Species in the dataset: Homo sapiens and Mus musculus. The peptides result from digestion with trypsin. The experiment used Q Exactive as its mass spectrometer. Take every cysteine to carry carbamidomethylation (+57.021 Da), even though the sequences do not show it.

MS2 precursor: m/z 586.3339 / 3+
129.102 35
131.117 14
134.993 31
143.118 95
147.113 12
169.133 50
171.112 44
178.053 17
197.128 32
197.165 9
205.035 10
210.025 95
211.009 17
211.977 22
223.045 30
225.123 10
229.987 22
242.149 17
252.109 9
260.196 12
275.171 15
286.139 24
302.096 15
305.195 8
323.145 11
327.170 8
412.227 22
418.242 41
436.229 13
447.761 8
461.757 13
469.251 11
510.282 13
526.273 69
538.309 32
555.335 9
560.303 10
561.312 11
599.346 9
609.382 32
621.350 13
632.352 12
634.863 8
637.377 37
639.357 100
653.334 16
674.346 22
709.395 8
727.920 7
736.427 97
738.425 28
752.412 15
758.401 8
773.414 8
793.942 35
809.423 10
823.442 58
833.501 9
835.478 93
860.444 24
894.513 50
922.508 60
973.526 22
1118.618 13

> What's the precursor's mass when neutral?
1755.980 Da, the result of (m/z minus 1.00728) times 3.

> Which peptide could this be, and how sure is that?
GLDPARVNVPVIGGHAGK
Match probability: 0.99

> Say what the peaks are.
129.102 → y1-H2O
143.118 → a2
147.113 → y1
169.133 → internal-VP-CO
171.112 → b2
197.128 → internal-VP
252.109 → internal-GGH
275.171 → y3
286.139 → b3
323.145 → internal-GGHA
412.227 → y4
418.242 → y9^2+
461.757 → b9^2+
469.251 → y5
510.282 → b10^2+
526.273 → y6
538.309 → internal-PARVN
561.312 → internal-PVIGGH
637.377 → internal-PARVNV
639.357 → y7
709.395 → b7
727.920 → y15-NH3^2+
736.427 → y15^2+
738.425 → y8
793.942 → y16^2+
823.442 → b8
835.478 → y9
894.513 → a9
922.508 → b9

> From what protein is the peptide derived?
Malate dehydrogenase, mitochondrial (MDH2, P40926, Homo sapiens), residues 186 to 203; it is shared, with other genes numbering 1.

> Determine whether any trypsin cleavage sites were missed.
The missed-cleavage count is 1, with no cut after R6.

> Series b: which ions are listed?
b2, b3, b7, b8, b9 and b10.

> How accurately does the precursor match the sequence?
The theoretical value, m/z 586.3321, yields a relative error of +3.1 ppm.